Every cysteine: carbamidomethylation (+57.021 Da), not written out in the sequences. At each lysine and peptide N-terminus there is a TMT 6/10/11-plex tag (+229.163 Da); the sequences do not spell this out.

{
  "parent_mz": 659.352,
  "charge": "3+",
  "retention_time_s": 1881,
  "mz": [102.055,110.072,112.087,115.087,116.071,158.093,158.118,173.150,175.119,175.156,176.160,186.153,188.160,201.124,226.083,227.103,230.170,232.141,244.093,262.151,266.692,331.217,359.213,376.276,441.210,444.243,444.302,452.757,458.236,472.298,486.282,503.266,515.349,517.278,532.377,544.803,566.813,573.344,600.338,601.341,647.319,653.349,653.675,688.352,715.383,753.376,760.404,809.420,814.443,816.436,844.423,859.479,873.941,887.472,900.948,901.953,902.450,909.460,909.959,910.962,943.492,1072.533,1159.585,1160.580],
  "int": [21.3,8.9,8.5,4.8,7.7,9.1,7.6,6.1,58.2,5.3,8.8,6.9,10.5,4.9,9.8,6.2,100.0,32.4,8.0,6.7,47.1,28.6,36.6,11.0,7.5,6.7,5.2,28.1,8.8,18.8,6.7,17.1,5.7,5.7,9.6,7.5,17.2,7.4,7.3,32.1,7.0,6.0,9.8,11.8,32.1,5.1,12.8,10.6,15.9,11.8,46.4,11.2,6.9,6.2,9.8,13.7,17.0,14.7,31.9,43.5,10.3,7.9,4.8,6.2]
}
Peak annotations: 102.055 E immonium, 112.087 R-NH3 immonium, 158.093 y1-NH3, 175.119 y1, 226.083 internal EN-H2O, 230.170 tag ion, 244.093 internal EN, 266.692 y2++, 331.217 y3++, 359.213 b1, 444.243 y5-NH3++, 444.302 a2, 452.757 y5++, 472.298 b2, 515.349 y2-NH3, 517.278 y6++, 532.377 y2, 566.813 y7++, 573.344 a3, 601.341 b3, 653.349 p-H2O+++, 653.675 p-NH3+++, 688.352 y9++, 715.383 b4, 809.420 y11++, 816.436 a5, 844.423 b5, 887.472 y5-NH3, 943.492 b6, 1072.533 b7
Best hit: ELENEVENEQ(+0.98)KR
Reliability: high
Close rivals: ELENEVEN(+0.98)EQKR (very low)
Chemical formula: C77[13C]8H140N20[15N]2O31; Monoisotopic mass: 1975.0264 Da; Bond coverage: 10 of 11; Precursor neutral mass: 1975.034 Da; Stretches of unproven order: N8-E9

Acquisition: This one is from Mus musculus. The sample: strain: C57BL/6 background; material: tibialis anterior muscle; health: mixed: healthy and Duchenne muscular dystrophy models; time: 16 weeks of age; multiplexed genotypes: wild type, mdx, mdx52 (3 mice each); fraction: IEF fraction 30. The peptides result from digestion with trypsin. Spectra were acquired by HCD fragmentation; the instrument was Q Exactive.